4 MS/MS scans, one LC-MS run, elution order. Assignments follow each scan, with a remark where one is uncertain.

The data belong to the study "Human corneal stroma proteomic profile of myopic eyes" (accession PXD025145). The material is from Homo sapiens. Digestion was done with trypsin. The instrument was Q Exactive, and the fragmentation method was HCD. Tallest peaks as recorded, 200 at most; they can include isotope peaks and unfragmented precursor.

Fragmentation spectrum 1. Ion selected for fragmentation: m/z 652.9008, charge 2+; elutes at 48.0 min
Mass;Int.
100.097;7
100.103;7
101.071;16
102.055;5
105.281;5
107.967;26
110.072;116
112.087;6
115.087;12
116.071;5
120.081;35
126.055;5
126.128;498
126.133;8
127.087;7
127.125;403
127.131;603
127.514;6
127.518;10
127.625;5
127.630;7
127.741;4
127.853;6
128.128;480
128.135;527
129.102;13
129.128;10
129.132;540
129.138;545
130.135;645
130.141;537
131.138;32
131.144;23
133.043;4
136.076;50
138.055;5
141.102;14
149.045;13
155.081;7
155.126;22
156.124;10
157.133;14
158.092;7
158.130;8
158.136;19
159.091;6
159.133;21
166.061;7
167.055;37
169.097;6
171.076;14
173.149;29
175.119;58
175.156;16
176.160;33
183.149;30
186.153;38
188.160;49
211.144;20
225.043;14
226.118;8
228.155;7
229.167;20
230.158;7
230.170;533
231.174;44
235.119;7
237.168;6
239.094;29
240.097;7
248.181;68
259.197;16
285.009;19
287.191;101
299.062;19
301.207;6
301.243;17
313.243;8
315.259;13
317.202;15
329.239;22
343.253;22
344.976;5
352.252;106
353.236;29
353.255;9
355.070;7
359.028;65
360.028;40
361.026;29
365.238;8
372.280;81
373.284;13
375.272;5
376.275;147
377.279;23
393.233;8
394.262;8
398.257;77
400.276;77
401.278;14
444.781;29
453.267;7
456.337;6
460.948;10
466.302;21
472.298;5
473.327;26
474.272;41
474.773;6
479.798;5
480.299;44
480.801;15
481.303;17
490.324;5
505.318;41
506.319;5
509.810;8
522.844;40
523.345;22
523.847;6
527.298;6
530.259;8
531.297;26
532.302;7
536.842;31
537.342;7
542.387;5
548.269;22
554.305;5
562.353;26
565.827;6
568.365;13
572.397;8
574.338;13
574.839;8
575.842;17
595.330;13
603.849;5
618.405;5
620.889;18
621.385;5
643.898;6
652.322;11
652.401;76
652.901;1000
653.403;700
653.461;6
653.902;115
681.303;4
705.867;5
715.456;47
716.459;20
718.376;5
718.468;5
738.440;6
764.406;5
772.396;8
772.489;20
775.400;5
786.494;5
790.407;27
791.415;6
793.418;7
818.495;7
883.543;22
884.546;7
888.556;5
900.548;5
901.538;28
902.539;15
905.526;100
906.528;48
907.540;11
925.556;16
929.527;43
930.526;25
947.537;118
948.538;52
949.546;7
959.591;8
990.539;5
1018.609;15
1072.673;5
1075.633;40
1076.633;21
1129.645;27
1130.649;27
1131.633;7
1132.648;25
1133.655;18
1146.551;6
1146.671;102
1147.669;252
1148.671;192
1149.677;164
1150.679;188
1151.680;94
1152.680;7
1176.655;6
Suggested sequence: [+229.1629]-GLPAPIEK[+229.1629], carrying a sodium ion in place of a proton (+21.982 Da) at an undetermined site - 90%
Neutral mass: 1303.787 Da
Fragment assignments:
* 126.128 = reporter ion
* 126.133 = reporter ion
* 127.125 = reporter ion
* 127.131 = reporter ion
* 128.128 = reporter ion
* 128.135 = reporter ion
* 129.128 = reporter ion
* 129.132 = reporter ion
* 129.138 = reporter ion
* 130.135 = reporter ion
* 130.141 = reporter ion
* 131.138 = reporter ion
* 131.144 = reporter ion
* 230.170 = whole tag
* 231.174 = whole tag 13C
* 259.197 = a1
* 287.191 = b1
* 372.280 = a2
* 373.284 = a2 13C
* 376.275 = y1
* 377.279 = y1 13C
* 400.276 = b2
* 401.278 = b2 13C
* 453.267 = y6^2
* 509.810 = y7^2
* 527.298 = y2
* 568.365 = b4
* 643.898 = parent-H2O^2
* 652.901 = parent^2
* 653.403 = parent^2 13C
* 653.902 = parent^2 13C2
* 905.526 = y6
* 906.528 = y6 13C
* 929.527 = b7
* 930.526 = b7 13C
* 1018.609 = y7

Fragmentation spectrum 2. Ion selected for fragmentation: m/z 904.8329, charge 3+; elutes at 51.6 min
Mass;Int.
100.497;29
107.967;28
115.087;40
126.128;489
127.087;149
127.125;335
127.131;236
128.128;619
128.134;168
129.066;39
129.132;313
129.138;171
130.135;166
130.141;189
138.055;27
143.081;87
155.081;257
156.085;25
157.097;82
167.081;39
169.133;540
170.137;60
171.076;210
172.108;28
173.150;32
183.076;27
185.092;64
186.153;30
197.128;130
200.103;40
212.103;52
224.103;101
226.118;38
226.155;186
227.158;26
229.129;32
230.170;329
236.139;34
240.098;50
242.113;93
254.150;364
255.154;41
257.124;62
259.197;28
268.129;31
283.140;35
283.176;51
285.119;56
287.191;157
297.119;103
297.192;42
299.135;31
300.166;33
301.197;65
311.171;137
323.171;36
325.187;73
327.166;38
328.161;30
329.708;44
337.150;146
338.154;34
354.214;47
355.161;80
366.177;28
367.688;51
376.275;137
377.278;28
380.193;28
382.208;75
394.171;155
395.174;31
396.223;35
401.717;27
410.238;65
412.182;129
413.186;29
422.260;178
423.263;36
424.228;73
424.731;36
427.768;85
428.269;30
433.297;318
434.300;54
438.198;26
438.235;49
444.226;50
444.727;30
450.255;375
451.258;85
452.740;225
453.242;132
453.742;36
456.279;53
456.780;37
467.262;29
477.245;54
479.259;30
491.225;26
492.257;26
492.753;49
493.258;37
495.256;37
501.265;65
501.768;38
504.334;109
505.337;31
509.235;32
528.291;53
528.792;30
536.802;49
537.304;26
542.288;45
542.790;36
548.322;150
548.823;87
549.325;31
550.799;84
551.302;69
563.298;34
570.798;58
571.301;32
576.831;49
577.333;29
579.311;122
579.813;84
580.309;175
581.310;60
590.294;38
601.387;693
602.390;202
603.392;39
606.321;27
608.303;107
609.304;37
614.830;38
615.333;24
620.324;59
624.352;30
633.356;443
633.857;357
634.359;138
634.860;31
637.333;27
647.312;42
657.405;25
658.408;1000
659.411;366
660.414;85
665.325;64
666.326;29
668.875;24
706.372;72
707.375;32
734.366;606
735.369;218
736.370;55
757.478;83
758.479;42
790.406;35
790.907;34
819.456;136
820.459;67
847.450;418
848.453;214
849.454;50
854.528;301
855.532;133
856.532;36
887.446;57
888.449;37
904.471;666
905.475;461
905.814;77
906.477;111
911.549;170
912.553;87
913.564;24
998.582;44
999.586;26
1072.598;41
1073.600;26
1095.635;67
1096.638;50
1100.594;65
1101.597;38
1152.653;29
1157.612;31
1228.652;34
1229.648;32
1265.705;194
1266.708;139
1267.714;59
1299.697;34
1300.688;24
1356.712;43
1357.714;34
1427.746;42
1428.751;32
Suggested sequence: [+229.1629]-GYPGNIGPVGAAGAPGPHGPVGPAGK[+229.1629] as its M+2 isotope - 90%
Matched intensity: 44%; Neutral mass: 2711.477 Da (M+2 peak)
Fragment assignments:
* 126.128 = reporter ion
* 127.125 = reporter ion
* 127.131 = reporter ion
* 128.128 = reporter ion
* 128.134 = reporter ion
* 129.132 = reporter ion
* 129.138 = reporter ion
* 130.135 = reporter ion
* 130.141 = reporter ion
* 200.103 = int GAA
* 226.118 = int GAP
* 230.170 = whole tag
* 254.150 = int GPV
* 255.154 = int GPV 13C
* 257.124 = int GAAG
* 259.197 = a1
* 283.140 = int GAPG
* 287.191 = b1
* 301.197 = y4^2
* 311.171 = int GPVG
* 323.171 = int APGP
* 325.187 = int PVGA
* 329.708 = y5^2
* 376.275 = y1
* 377.278 = y1 13C
* 382.208 = int PGNI
* 396.223 = int PVGAA
* 422.260 = a2
* 423.263 = a2 13C
* 427.768 = y7^2
* 428.269 = y7^2 13C
* 433.297 = y2
* 434.300 = y2 13C
* 450.255 = b2
* 451.258 = b2 13C
* 453.242 = int PVGAAG
* 456.279 = y8^2
* 456.780 = y8^2 13C
* 479.259 = int PVGPAG
* 504.334 = y3
* 505.337 = y3 13C
* 601.387 = y4
* 602.390 = y4 13C
* 603.392 = y4 13C2
* 658.408 = y5
* 659.411 = y5 13C
* 660.414 = y5 13C2
* 757.478 = y6
* 758.479 = y6 13C
* 854.528 = y7
* 855.532 = y7 13C
* 856.532 = y7 13C2
* 911.549 = y8
* 912.553 = y8 13C
* 913.564 = y8 13C2

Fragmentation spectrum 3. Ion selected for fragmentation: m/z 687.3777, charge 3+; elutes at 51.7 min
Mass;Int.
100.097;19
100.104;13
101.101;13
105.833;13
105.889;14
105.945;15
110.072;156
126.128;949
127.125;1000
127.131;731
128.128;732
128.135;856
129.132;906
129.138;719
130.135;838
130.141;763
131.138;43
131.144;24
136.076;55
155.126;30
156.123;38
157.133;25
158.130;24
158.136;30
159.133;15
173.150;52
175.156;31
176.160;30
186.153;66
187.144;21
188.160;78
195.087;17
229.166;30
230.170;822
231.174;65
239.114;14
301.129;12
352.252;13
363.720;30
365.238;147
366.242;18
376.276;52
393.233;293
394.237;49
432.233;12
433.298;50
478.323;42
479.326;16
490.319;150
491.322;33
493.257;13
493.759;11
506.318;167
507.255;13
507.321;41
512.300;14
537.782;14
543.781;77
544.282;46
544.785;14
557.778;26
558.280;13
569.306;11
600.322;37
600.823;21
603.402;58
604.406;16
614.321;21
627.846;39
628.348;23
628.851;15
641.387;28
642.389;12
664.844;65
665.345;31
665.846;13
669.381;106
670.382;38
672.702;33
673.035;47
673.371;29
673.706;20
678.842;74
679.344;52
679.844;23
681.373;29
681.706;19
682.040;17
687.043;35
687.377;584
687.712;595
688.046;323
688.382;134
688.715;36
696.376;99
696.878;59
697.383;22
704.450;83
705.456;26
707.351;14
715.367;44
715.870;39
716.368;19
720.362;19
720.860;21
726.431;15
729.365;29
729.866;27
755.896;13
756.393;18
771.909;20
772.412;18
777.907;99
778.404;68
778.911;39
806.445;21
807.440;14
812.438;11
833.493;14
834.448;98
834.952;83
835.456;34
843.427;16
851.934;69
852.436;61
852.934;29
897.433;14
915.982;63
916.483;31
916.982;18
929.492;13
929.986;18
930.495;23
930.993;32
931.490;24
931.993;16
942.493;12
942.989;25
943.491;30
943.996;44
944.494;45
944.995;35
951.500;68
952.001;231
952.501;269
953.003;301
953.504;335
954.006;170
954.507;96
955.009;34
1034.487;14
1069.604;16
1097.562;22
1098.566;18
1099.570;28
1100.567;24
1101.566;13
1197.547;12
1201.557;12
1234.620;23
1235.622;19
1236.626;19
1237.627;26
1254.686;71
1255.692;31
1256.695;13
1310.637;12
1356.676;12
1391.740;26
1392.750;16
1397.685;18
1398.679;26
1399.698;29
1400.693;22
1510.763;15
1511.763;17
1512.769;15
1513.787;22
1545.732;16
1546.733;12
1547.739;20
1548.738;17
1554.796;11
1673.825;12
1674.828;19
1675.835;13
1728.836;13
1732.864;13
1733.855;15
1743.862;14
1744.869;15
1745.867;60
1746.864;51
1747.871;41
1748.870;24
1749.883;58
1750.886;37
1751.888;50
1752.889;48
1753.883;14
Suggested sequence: no confident match
Neutral mass: 2059.111 Da

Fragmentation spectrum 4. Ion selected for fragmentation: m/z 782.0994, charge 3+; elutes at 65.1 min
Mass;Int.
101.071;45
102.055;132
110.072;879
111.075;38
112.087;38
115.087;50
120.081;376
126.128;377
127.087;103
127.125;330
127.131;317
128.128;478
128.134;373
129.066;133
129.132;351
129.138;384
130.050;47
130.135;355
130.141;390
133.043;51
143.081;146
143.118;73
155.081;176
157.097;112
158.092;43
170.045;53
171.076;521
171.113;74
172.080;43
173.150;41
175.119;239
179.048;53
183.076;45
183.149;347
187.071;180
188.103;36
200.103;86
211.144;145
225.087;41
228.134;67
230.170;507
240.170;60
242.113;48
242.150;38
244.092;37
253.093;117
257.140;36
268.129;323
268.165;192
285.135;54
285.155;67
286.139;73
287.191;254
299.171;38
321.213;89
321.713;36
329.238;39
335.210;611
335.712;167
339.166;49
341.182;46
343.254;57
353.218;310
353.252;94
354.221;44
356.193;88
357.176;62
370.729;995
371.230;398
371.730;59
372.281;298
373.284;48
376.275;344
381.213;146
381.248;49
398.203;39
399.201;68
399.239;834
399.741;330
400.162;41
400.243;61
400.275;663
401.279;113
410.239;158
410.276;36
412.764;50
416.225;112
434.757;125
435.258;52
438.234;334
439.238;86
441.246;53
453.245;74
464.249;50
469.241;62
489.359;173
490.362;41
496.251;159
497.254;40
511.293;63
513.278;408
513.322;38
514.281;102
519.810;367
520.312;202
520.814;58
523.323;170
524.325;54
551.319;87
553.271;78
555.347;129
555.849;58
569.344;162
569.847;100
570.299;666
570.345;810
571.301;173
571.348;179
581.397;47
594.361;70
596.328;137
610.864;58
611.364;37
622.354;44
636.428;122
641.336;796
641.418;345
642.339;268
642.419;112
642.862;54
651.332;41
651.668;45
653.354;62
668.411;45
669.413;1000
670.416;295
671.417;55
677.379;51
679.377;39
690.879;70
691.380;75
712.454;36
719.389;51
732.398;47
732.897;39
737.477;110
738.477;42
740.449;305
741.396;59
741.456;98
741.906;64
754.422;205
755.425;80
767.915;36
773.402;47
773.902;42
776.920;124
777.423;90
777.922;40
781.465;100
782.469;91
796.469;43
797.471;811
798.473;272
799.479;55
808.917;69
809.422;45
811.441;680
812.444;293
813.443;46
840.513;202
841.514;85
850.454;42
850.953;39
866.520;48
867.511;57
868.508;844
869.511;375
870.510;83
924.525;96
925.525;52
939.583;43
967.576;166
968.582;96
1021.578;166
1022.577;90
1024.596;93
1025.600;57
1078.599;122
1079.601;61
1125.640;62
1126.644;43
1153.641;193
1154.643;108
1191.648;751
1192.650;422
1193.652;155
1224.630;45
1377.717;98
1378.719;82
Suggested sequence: [+229.1629]-GLP[+15.9949]GVAGAVGEP[+15.9949]GPLGIAGPP[+15.9949]GAR - 75%
Neutral mass: 2343.276 Da
Fragment assignments:
* 101.071 = int AG-CO
* 102.055 = imm E
* 112.087 = imm R-NH3
* 126.128 = reporter ion
* 127.087 = int GP-CO
* 127.125 = reporter ion
* 127.131 = reporter ion
* 128.128 = reporter ion
* 128.134 = reporter ion
* 129.066 = int AG
* 129.132 = reporter ion
* 129.138 = reporter ion
* 130.135 = reporter ion
* 130.141 = reporter ion
* 143.081 = int P[+15.9949]G-CO
* 143.118 = int VA-CO
* 155.081 = int GP
* 157.097 = int GV
* 158.092 = y1-NH3
* 171.076 = int P[+15.9949]G
* 171.113 = int VA
* 172.080 = int P[+15.9949]G 13C
* 175.119 = y1
* 183.149 = int PL-CO
* 187.071 = int GE
* 200.103 = y4-NH3^2
* 211.144 = int PL
* 228.134 = int GVA
* 230.170 = whole tag
* 242.113 = int P[+15.9949]GA
* 242.150 = int GIA
* 257.140 = y5^2
* 268.129 = int P[+15.9949]GP
* 268.165 = int GPL
* 285.155 = int GVAG
* 286.139 = int VGE
* 287.191 = b1
* 299.171 = int VAGA
* 339.166 = int AGPP[+15.9949]
* 341.182 = int P[+15.9949]GVA
* 357.176 = int AVGE
* 372.281 = a2
* 373.284 = a2 13C
* 381.213 = int P[+15.9949]GPL
* 381.248 = int PLGI
* 398.203 = int P[+15.9949]GVAG
* 399.201 = y4-NH3
* 400.275 = b2
* 401.279 = b2 13C
* 416.225 = y4
* 438.234 = int P[+15.9949]GPLG
* 439.238 = int P[+15.9949]GPLG 13C
* 469.241 = int P[+15.9949]GVAGA
* 496.251 = y5-NH3
* 497.254 = y5-NH3 13C
* 511.293 = y11^2
* 513.278 = y5
* 513.322 = b3
* 514.281 = y5 13C
* 551.319 = int P[+15.9949]GPLGI
* 553.271 = y6-NH3
* 570.299 = y6
* 570.345 = b4
* 571.301 = y6 13C
* 571.348 = b4 13C
* 596.328 = y13^2
* 641.336 = y7
* 641.418 = a5
* 642.339 = y7 13C
* 642.419 = a5 13C
* 669.413 = b5
* 670.416 = b5 13C
* 671.417 = b5 13C2
* 712.454 = a6
* 740.449 = b6
* 741.456 = b6 13C
* 754.422 = y8
* 755.425 = y8 13C
* 797.471 = b7
* 798.473 = b7 13C
* 799.479 = b7 13C2
* 811.441 = y9
* 812.444 = y9 13C
* 813.443 = y9 13C2
* 840.513 = a8
* 841.514 = a8 13C
* 868.508 = b8
* 869.511 = b8 13C
* 870.510 = b8 13C2
* 924.525 = y10
* 925.525 = y10 13C
* 939.583 = a9
* 967.576 = b9
* 968.582 = b9 13C
* 1021.578 = y11
* 1022.577 = y11 13C
* 1024.596 = b10
* 1025.600 = b10 13C
* 1078.599 = y12
* 1079.601 = y12 13C
* 1125.640 = a11
* 1126.644 = a11 13C
* 1153.641 = b11
* 1154.643 = b11 13C
* 1191.648 = y13
* 1192.650 = y13 13C
* 1193.652 = y13 13C2
* 1377.717 = y15
* 1378.719 = y15 13C